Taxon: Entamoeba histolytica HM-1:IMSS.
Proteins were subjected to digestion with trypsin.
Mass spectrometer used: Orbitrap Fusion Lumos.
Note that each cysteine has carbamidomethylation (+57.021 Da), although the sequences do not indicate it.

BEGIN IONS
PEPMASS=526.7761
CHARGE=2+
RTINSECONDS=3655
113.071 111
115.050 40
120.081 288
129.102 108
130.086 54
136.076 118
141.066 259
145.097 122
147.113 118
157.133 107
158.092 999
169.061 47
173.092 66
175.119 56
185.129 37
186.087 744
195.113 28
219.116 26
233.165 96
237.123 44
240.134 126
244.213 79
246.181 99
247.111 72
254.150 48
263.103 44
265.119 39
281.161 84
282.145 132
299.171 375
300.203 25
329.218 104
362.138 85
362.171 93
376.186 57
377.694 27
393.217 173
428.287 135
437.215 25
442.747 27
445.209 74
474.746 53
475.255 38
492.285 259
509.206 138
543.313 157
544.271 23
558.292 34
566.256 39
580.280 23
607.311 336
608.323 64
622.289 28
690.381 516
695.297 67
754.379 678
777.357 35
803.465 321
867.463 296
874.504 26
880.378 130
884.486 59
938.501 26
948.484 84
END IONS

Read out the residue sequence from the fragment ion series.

Precursor record: m/z 526.7761 | charge 2+ | neutral mass 1051.538 Da.

Beginning at water plus a proton (19.018), read the y ions from the C-terminus:
y1 147.113: +128.095 = K
y2 246.181: +99.068 = V
y3 393.217: +147.036 = M(+15.99)
y4 492.285: +99.068 = V
y5 607.311: +115.026 = D
y6 754.379: +147.068 = F
y7 867.463: +113.084 = L/I
y8 938.501: +71.038 = A
Interval from the last y ion to the full peptide (MH+): 114.04 = N

b ions, from the N-terminus, starting at a proton (1.007):
b2 186.087: +185.080 = a gap consistent with A + N, or G + Q
b3 299.171: +113.084 = L/I

NALFDVM[Oxidation]VK is the matched peptide, and its calculated mass is 1051.537 Da. These steps cannot tell L from I.

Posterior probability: 99%
Peak labels:
147.113  y1+ +K
246.181  y2+ +V
393.217  y3+ +M[Oxidation]
492.285  y4+ +V
607.311  y5+ +D
754.379  y6+ +F
377.694  y6++
867.463  y7+ +L
938.501  y8+ +A
186.087  b2+ +NA
299.171  b3+ +L
129.102  y1-H2O+
130.086  y1-NH3+
329.218  y3-CH4SO+
376.186  y3-NH3+
428.287  y4-CH4SO+
475.255  y4-NH3+
543.313  y5-CH4SO+
690.381  y6-CH4SO+
803.465  y7-CH4SO+
874.504  y8-CH4SO+
169.061  b2-NH3+
281.161  b3-H2O+
282.145  b3-NH3+
158.092  a2+
157.133  int AL-CO
185.129  int AL
219.116  int VM[Oxidation]-CO
247.111  int VM[Oxidation]
263.103  int FD
362.138  int DVM[Oxidation]
362.171  int FDV
509.206  int FDVM[Oxidation]
120.081  immonium F